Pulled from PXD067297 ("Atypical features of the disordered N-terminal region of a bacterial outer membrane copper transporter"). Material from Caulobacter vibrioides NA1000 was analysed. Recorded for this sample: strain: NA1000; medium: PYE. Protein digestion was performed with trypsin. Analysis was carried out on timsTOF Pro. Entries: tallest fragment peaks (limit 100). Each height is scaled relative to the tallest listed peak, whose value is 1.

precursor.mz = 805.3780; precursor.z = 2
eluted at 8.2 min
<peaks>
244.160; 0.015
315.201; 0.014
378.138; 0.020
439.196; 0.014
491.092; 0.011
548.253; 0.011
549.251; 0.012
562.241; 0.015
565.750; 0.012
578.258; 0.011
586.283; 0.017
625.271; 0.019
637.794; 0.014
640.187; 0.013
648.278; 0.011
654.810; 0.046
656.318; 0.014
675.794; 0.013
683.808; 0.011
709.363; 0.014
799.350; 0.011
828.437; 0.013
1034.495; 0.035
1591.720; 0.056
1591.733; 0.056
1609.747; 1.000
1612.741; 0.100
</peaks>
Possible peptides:
#1 ATEHHGTTETTEAPK	highly likely
Elemental formula: C66H104N20O27 | Calculated monoisotopic mass: 1608.7380 Da | Share of listed intensity explained: 73% | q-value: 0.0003 | Protein: ATP synthase subunit b (atpF, A0A0H3C3F7) | Protein positions: 2-16 | Order not fixed by the main ion series: A1-E3, G6-E12, P14-K15
Annotation: y(3) (315.201); y(10) (1034.495); y(11)++ (586.283); y(12)++ (654.810); b(4) (439.196); b(12)++ (648.278); b(13)++ (683.808); parent (1609.747)